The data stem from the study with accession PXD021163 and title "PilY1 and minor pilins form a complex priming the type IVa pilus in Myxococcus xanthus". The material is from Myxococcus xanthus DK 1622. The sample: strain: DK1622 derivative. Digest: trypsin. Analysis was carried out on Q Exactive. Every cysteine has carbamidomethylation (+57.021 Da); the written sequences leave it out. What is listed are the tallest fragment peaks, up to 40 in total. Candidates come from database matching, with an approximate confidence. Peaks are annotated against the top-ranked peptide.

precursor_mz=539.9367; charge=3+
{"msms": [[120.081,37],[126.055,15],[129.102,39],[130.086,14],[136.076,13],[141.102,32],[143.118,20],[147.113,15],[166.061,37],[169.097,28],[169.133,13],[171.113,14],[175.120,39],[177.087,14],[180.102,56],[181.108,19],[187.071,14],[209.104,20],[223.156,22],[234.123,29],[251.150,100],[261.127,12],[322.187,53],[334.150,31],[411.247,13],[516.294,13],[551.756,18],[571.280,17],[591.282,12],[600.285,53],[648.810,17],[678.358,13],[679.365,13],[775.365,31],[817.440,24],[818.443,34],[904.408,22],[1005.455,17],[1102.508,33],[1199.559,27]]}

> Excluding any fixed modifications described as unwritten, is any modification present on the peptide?
None to report.

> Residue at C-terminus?
Arginine, i.e. R.

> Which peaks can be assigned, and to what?
120.081: Imm-F
141.102: internal AP-CO
169.097: internal AP
175.120: y1
181.108: internal HA-CO
187.071: internal EG
209.104: internal HA
223.156: a2
251.150: b2
322.187: b3
411.247: y3
516.294: b5
551.756: y9 2+
571.280: y4
591.282: y10-H2O 2+
600.285: y10 2+
648.810: y11 2+
775.365: y6
904.408: y7
1005.455: y8
1102.508: y9
1199.559: y10

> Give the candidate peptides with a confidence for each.
1. LHAPPPTEGFCHVR, 0.99

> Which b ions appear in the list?
b2, b3 and b5.

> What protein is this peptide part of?
Polyketide synthase type I (MXAN_4526, Q1D3S9), residues 1168 to 1181.

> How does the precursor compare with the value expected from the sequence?
The m/z should be 539.9367 in theory, so the error is +0.1 ppm.